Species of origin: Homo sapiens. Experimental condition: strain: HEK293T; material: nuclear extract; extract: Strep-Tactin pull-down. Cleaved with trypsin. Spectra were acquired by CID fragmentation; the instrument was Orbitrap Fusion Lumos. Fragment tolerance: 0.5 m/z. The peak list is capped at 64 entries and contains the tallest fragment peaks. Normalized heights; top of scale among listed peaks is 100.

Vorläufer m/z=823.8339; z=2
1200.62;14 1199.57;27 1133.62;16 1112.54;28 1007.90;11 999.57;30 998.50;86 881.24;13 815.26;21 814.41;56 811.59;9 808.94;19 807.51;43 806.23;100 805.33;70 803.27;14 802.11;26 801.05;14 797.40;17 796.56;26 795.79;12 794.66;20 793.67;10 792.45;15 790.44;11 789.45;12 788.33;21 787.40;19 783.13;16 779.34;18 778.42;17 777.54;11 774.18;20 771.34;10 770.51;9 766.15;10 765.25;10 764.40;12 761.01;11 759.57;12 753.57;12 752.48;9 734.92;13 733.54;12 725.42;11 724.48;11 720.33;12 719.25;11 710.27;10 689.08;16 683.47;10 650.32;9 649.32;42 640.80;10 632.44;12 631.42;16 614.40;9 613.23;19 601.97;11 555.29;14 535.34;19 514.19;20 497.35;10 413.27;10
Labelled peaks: y(3) +C[Trioxidation]SR (413.27) | y(4) +T (514.19) | y(5) +V (613.23) | y(8) +PC[Carbamidomethyl]Q (998.50) | y(9) +N (1112.54) | y(10) +S (1199.57) | b(5) (535.34) | b(6) +N (649.32) | b(10) (1133.62) | b(6)-H2O (631.42) | parent-H2O^2+ (814.41) | y(5) isotope (614.40) | b(6) isotope (650.32) | y(8) isotope (999.57) | y(10) isotope (1200.62)
Sequence: TSC[Carbamidomethyl]VSNPC[Carbamidomethyl]QVTC[Trioxidation]SR, probability 0.40 or other, probability 0.60
Precursor neutral mass: 1645.653 Da